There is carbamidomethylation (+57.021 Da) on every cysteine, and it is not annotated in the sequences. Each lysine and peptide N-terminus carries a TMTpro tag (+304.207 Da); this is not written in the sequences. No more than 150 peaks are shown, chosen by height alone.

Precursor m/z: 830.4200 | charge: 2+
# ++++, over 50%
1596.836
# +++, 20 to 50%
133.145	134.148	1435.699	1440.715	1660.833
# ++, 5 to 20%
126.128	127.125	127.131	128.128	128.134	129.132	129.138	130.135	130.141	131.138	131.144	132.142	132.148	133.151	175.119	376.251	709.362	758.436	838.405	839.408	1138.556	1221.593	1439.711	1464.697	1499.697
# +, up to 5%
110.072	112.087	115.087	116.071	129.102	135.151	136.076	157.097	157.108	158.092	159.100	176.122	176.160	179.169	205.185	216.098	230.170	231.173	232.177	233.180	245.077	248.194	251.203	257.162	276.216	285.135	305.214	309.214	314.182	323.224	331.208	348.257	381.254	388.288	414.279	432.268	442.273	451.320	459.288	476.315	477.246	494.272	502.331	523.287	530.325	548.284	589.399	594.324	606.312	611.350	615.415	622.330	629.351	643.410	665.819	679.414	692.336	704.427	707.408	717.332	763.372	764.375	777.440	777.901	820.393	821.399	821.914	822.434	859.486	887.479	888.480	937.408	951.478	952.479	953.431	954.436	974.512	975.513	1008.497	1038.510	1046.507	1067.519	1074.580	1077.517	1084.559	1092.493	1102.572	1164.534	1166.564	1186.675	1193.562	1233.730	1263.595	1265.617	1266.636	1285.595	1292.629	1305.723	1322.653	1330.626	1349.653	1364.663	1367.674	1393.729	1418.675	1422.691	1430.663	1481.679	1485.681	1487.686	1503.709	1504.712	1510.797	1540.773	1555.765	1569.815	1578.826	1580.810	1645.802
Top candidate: AM(+15.99)AIDESQYGVR (90%)
Mods: oxidation on M2; Error: -0.2 ppm; Matched intensity: 50%; Backbone bonds with an ion: 10 of 11; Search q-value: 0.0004; Measured neutral mass: 1658.825 Da
Marked peaks: y1 = 175.119 | y3 = 331.208 | y4 = 494.272 | y5 = 622.330 | y6 = 709.362 | y7 = 838.405 | y8 = 953.431 | b1 = 376.251 | b2 = 523.287 | b3 = 594.324 | b4 = 707.408 | b5 = 822.434 | b6 = 951.478 | b7 = 1038.510 | b8 = 1166.564 | y1-H2O = 157.108 | y1-NH3 = 158.092 | y2-NH3 = 257.162 | y3-NH3 = 314.182 | y4-NH3 = 477.246 | y6-NH3 = 692.336 | y7-H2O = 820.393 | b2-CH4SO = 459.288 | b3-CH4SO = 530.325 | b4-CH4SO = 643.410 | b5-CH4SO = 758.436 | b6-CH4SO = 887.479 | b7-CH4SO = 974.512 | b8-CH4SO = 1102.572 | b10-CH4SO = 1322.653 | a1 = 348.257 | a4 = 679.414 | precursor-NH3^2 = 821.914 | R-NH3 immonium = 112.087 | Y immonium = 136.076 | whole tag = 305.214 | reporter ion = 126.128 | reporter ion = 127.125 | reporter ion = 127.131 | reporter ion = 128.128 | reporter ion = 128.134 | reporter ion = 129.132 | reporter ion = 129.138 | reporter ion = 130.135 | reporter ion = 130.141 | reporter ion = 131.138 | reporter ion = 131.144 | reporter ion = 132.142 | reporter ion = 132.148 | reporter ion = 133.145 | reporter ion = 133.151 | reporter ion = 134.148 | reporter ion = 135.151 | y1+i = 176.122 | b6-CH4SO+i = 888.480 | b7-CH4SO+i = 975.513

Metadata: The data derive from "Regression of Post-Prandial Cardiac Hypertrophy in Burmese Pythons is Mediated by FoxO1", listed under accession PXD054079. The sample derives from Python bivittatus. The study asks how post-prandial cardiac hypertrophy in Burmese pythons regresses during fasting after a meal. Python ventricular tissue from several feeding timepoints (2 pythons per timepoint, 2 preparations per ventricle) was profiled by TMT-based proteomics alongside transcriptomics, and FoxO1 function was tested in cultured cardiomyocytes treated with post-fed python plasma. Protease: trypsin. The instrument in this experiment was Q Exactive HF-X. Peaks come from MaxQuant's processed lists, in which most multiply charged fragments are given as 1+.